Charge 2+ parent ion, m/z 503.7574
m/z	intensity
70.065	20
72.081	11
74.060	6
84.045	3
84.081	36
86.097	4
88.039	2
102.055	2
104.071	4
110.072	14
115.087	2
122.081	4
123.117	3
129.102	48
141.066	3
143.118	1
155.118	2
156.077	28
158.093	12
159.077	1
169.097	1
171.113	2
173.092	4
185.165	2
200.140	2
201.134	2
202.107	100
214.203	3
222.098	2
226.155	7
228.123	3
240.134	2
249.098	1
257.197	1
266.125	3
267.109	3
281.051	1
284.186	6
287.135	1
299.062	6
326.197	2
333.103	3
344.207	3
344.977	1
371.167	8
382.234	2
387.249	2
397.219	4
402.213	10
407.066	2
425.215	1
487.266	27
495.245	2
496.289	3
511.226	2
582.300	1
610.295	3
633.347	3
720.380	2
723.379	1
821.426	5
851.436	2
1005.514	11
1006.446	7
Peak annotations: 72.081 -> imm. V, 74.060 -> imm. T, 84.045 -> imm. Q-NH3, 86.097 -> imm. L/I, 110.072 -> imm. H, 156.077 -> y1, 158.093 -> a2, 240.134 -> y4-NH3 2+, 266.125 -> y2-H2O, 267.109 -> y2-NH3, 287.135 -> b3, 397.219 -> y3, 402.213 -> y7-H2O 2+, 425.215 -> internal TSHV, 495.245 -> precursor-NH3 2+, 496.289 -> y4, 511.226 -> b5, 582.300 -> a6, 610.295 -> b6, 633.347 -> y5, 720.380 -> y6, 723.379 -> b7, 821.426 -> y7, 851.436 -> b8
Match: NATSHVIQH - 99%
Modified residues: none
Formula: C42H67N15O14
Monoisotopic mass: 1005.4992 Da
Share of listed intensity explained: 27%
Cleavages seen: 7 of 8
Organism: Homo sapiens
Residues whose order the peaks leave open: N1-A2

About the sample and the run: Species in the dataset: Homo sapiens and Human immunodeficiency virus 1. HLA class I-peptide complexes immunoprecipitated with W6/32 from infected cells, acid-eluted, RP-HPLC pre-fractionated into odd/even pools; nanoLC C18 60 min gradient, Q Exactive HF-X DDA, HCD. The sample: strain: CD4.221-C*12:02; material: B lymphoblastoid cells; treatment: HIV-1 NL4-3 PolV472A infection; genotype: virus Pol V472A mutant; time: 3 days post infection; extract: HLA class I peptides (W6/32 immunoprecipitation); fraction: odd fraction pool. Measurement was carried out with no protease digestion.